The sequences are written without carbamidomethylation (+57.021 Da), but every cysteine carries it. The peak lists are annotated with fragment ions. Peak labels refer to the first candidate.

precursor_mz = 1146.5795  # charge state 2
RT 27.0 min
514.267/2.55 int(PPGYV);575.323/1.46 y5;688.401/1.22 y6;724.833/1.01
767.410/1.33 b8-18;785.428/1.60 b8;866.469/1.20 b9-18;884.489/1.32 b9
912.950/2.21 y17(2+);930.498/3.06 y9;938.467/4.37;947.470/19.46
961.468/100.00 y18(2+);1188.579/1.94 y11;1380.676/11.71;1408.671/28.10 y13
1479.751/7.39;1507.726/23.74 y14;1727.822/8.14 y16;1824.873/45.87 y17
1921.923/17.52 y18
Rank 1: LIGSPPGYVGYT[+27.9949]EGGQLTEAVR [0.40]; alternatively anything else [0.60]
Precursor neutral mass: 2291.144 Da

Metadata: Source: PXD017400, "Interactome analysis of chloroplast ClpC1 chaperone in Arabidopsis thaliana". This one is from Arabidopsis thaliana. Experimental condition: material: rosette leaf, StrepTactin affinity eluate. The digest was prepared with trypsin. Acquisition was done on Q Exactive.